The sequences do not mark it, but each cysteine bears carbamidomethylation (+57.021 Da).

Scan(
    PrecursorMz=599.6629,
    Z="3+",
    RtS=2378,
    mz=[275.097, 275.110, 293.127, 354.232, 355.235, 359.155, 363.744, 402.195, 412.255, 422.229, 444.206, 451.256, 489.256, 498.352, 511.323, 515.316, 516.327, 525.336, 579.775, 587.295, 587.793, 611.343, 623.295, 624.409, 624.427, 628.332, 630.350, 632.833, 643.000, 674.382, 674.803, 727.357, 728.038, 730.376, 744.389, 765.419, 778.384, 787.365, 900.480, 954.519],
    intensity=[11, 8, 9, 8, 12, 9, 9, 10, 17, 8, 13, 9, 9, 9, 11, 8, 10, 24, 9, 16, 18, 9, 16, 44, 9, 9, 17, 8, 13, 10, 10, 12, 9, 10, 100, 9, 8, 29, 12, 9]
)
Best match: LGAIVAVTGDGVNDSPALK
Conf.: good
Formula: C78H133N21O27
Precursor error: -0.6 ppm
Bonds covered: 8 of 18
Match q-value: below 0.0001
Neutral mass: 1795.967 Da
Stretches of unproven order: L1-I4, V5-A6, T8-D10, S15-K19
Explained peaks: 515.316 is y5; 630.350 is y6; 744.389 is y7; 422.229 is y8++; 900.480 is y9; 587.295 is y12++; 355.235 is b4; 525.336 is b6; 624.409 is b7; 954.519 is b11; 727.357 is y7-NH3; 587.793 is y12++ 13C

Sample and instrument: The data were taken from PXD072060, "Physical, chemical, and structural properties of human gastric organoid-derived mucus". Species listed for the study: Homo sapiens and Sus scrofa domesticus. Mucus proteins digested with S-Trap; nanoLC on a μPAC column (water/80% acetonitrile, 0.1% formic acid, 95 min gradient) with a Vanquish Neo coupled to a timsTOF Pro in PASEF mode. Peptides were produced with trypsin as the protease. These spectra were measured on Bruker Daltonics timsTOF series.